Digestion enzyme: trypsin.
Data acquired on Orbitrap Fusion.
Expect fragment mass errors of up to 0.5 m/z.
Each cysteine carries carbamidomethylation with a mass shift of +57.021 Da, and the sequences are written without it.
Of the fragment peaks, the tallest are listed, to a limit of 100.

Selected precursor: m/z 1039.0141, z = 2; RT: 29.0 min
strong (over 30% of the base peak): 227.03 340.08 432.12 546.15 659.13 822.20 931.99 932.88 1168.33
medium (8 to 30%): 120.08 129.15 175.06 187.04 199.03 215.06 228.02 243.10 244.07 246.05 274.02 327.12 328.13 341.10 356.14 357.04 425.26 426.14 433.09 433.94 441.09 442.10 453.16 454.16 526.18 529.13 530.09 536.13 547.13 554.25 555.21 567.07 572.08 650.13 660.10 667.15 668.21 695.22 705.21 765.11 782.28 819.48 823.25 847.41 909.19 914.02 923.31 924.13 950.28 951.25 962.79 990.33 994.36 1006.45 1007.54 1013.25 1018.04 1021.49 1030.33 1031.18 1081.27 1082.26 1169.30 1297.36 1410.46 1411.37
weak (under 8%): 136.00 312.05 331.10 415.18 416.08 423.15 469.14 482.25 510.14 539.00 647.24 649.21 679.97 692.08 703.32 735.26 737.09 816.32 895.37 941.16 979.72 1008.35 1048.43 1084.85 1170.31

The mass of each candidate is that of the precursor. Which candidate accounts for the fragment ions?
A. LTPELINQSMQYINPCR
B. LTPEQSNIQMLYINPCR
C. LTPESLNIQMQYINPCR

Pick A, LTPELINQSMQYINPCR. How many b and y ions match? 17 for A, 9 for B and 11 for C.

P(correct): 99%
Fragment assignments:
136.00  immonium Y
175.06  y1
187.04  a2
215.06  b2
312.05  b3
415.18  y3-NH3
423.15  b4-H2O
432.12  y3
433.09  y3 13C
441.09  b4
526.18  a5
529.13  y4-NH3
536.13  b5-H2O
546.15  y4
547.13  y4 13C
554.25  b5
555.21  b5 13C
649.21  b6-H2O
659.13  y5
660.10  y5 13C
667.15  b6
822.20  y6
823.25  y6 13C
909.19  b8
931.99  y15++
950.28  y7
951.25  y7 13C
1081.27  y8
1082.26  y8 13C
1168.33  y9
1169.30  y9 13C
1410.46  y11
1411.37  y11 13C